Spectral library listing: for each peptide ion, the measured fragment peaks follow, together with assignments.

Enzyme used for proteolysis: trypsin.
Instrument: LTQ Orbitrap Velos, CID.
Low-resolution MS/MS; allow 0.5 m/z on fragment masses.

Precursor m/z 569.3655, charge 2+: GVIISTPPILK
225.11 2;
227.21 2;
260.11 3 y2;
270.11 13 b3;
276.12 5;
308.18 2;
355.21 4;
357.04 3;
383.22 18 b4;
405.24 3;
421.30 6;
422.26 2;
439.29 14;
440.25 9;
441.30 3;
442.31 2;
452.35 2;
454.23 3;
458.34 4;
470.32 18 y4 or b5;
473.39 3;
482.46 6;
490.43 2;
491.32 20 y9++;
496.28 3;
497.29 2;
501.34 3;
502.21 3;
507.40 2;
509.27 2;
510.44 4;
511.18 3;
516.48 3;
523.25 2;
525.17 2;
526.23 4;
529.07 2;
530.49 2;
533.33 2;
534.19 2;
535.42 6;
540.83 14 y10++;
541.45 3;
542.55 3;
543.36 3;
548.67 4;
549.46 13;
550.62 14;
551.40 100;
552.35 10;
553.43 17 b6-H2O;
555.68 2;
557.07 14;
557.80 4;
559.66 12;
560.45 17 p-H2O++;
622.95 2;
631.46 3;
634.46 3;
635.41 4;
644.57 3;
648.48 2;
650.47 2;
652.70 4;
653.42 2;
665.63 2;
667.42 4;
668.44 26 y6;
671.66 5;
672.46 3;
675.33 3;
681.30 6;
685.83 3;
687.75 2;
688.44 5;
697.11 6;
701.74 2;
702.51 3;
715.16 2;
719.44 9;
720.32 2;
720.93 3;
721.68 2;
723.10 3;
724.14 3;
737.57 2;
753.58 2;
754.53 3;
755.48 53 y7;
760.44 4;
765.65 3;
794.53 2;
795.46 2;
832.51 2;
868.54 25 y8;
878.56 5 b9;
895.56 2;
909.49 2;
910.46 3;
991.49 6
Confidence in the match: 99%

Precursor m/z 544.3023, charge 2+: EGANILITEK
258.05 2;
261.10 3;
276.15 3 y2;
284.16 9;
326.14 2;
332.21 4;
354.15 10 b4-H2O;
355.16 2;
359.19 4 y3-H2O;
369.30 6;
372.18 2 b4;
377.22 49 y3;
382.24 2;
397.23 15;
400.20 7;
413.23 2;
421.54 2;
422.34 4;
427.56 1;
436.82 19;
437.95 3;
439.26 9;
440.25 3;
443.58 3;
444.44 2;
451.38 2;
452.65 1;
453.43 1;
467.27 71 b5-H2O;
468.29 8 b5-H2O isotope;
469.58 5;
470.37 6;
472.40 2;
476.29 5;
477.45 1;
480.30 8;
481.26 3;
484.18 1;
485.31 4 b5;
487.45 2;
490.31 28 y4;
491.28 2 y4 isotope;
498.38 2;
499.37 5;
500.43 2;
502.19 1;
503.11 2;
503.86 2;
508.54 2;
509.57 2;
511.53 8;
512.48 2;
513.63 2;
514.59 3;
515.62 2;
516.46 2;
517.62 5;
522.55 3;
526.16 22;
526.91 21;
528.35 2;
531.29 2;
532.37 5;
535.08 31 p-H2O++;
535.84 9;
552.11 1;
563.12 3;
580.30 25 b6-H2O;
581.33 6;
585.36 4 y5-H2O;
589.42 12;
590.46 2;
598.37 2 b6;
603.40 100 y5;
604.40 9 y5 isotope;
612.42 2;
613.48 1;
651.06 2;
676.24 2;
688.45 25;
689.52 3;
693.37 30 b7-H2O;
694.52 11 b7-H2O isotope;
695.55 3;
700.61 6;
701.55 2;
711.43 7 b7;
716.49 14 y6;
717.46 2 y6 isotope;
759.56 1;
776.53 2;
787.57 3;
794.58 3;
830.60 5 y7;
837.46 4;
841.52 2;
844.48 2;
872.56 2;
901.61 1;
905.57 3
Confidence in the match: 99%

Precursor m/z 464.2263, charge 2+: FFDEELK
229.17 1;
260.18 6 y2;
267.14 44 a2;
268.12 3;
295.11 17 b2;
296.14 1;
310.12 2;
349.82 3;
374.27 1;
385.31 16;
386.34 5;
389.45 3;
390.56 1;
393.27 2;
407.27 1;
410.13 5 b3;
411.24 5;
419.55 1;
436.23 1;
441.48 2;
445.26 3;
446.24 6;
447.13 5;
452.05 2;
454.99 13 p-H2O++;
455.86 3;
498.40 4;
499.45 1;
500.32 1;
506.29 8;
507.37 2;
518.35 6 y4;
521.17 1;
523.71 1;
524.41 7;
525.38 2;
539.23 2;
572.02 3;
573.01 6;
580.17 1;
581.13 1;
582.03 1;
595.62 4;
599.45 7;
600.45 2;
622.10 1;
629.10 4;
630.03 1;
633.38 100 y5;
634.36 14 y5 isotope;
650.32 1;
668.34 4 b5;
669.31 1 b5 isotope;
698.51 4;
699.52 1;
780.45 17 y6;
781.43 4 b6
Confidence in the match: 99%

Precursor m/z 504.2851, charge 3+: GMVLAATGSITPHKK
161.00 2 a2;
189.01 5 b2;
242.99 3;
274.11 1;
281.00 1;
281.98 2;
288.08 6 b3;
373.15 1;
387.21 2;
401.20 3 b4;
416.00 1;
432.73 3;
434.21 1;
437.21 1;
441.67 11 y13+++;
458.30 1;
472.17 3 b5;
485.05 3;
486.13 3;
487.25 3;
488.58 1;
492.65 2;
495.01 4;
495.82 3;
520.46 10 y10++;
555.95 29 y11++;
572.40 4;
612.54 64 y12++;
613.41 1;
638.98 1;
662.09 100 y13++;
662.87 2;
701.42 3 b8
Confidence in the match: 99%

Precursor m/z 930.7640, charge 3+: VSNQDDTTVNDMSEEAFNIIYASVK
333.14 6 y3;
404.29 7 y4;
567.31 25 y5;
568.31 6 y5 isotope;
651.31 5;
659.34 4 b6;
680.38 24 y6;
681.44 8 y6 isotope;
706.21 5;
742.31 3 b7-H2O;
760.22 12 b7;
761.34 3 b7 isotope;
764.48 5;
777.39 4;
793.54 8 y7;
794.48 4 y7 isotope;
810.68 3;
815.65 3;
824.57 5;
825.41 4;
833.29 4;
843.35 4 b8-H2O;
844.39 3;
851.13 4;
859.05 3 y15++;
860.18 6;
861.24 8;
865.38 8;
868.99 9 b16++;
884.29 3;
906.32 3;
907.55 35 y8;
908.57 14 y8 isotope;
909.46 3;
913.51 6;
916.15 18 y16++;
916.95 4;
919.47 4;
942.49 12 b17++ or b9-H2O;
943.43 7;
960.47 17 b9;
961.41 7 b9 isotope;
965.41 3;
977.45 3;
978.57 4;
997.56 3;
999.30 3;
1000.05 3;
1007.22 3;
1016.21 6;
1031.89 31;
1032.70 6;
1037.59 5 y9-NH3;
1038.56 8;
1047.29 8;
1047.91 3;
1054.60 30 y9;
1056.10 100 b19++;
1057.03 27;
1066.78 3;
1074.41 4 b10;
1081.39 21;
1082.16 3;
1098.56 3;
1103.78 7;
1107.60 4 y10-H2O;
1112.73 33 b20++;
1113.52 8;
1124.37 3;
1125.59 17 y10;
1126.62 8 y10 isotope;
1127.68 3;
1130.93 14;
1131.70 3;
1151.28 4;
1166.00 3;
1166.95 6;
1172.84 3;
1189.47 5 b11;
1193.83 12 b21++;
1194.77 16;
1210.02 3;
1220.68 10 b22-H2O++;
1221.56 4;
1229.82 36 b22++;
1230.54 11;
1238.64 3;
1254.75 7 y11;
1255.71 4 y11 isotope;
1264.51 10 b23-H2O++ or b23-NH3++;
1273.25 8;
1282.03 7;
1282.71 4;
1302.62 3;
1303.57 3;
1313.83 8 b24-H2O++;
1319.61 3;
1320.51 8 b12;
1321.53 4 b12 isotope;
1407.50 3 b13
Confidence in the match: 99%

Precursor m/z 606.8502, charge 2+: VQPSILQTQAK
194.06 1;
211.07 4 b2-NH3;
228.10 15 b2;
413.29 2;
447.30 2 y4;
468.54 1;
484.11 2;
484.92 1;
492.17 1;
493.36 89 y9++;
494.26 1;
497.13 1;
505.53 1;
507.29 2 b5-H2O;
525.30 2 b5;
546.99 1;
549.06 1;
557.53 3 y10++;
562.88 2;
571.30 2;
575.20 4 y5;
576.46 2;
585.55 2;
588.54 5;
589.42 10;
590.48 2;
594.23 1;
595.17 2;
597.18 5;
597.93 15 p-H2O++;
638.51 2 b6;
688.38 6 y6;
689.51 2 y6 isotope;
766.27 2;
768.40 1;
799.43 4;
800.52 2;
801.48 2;
888.64 2;
967.65 1;
985.59 100 y9;
986.58 31 y9 isotope;
987.24 1;
1066.68 1
Confidence in the match: 99%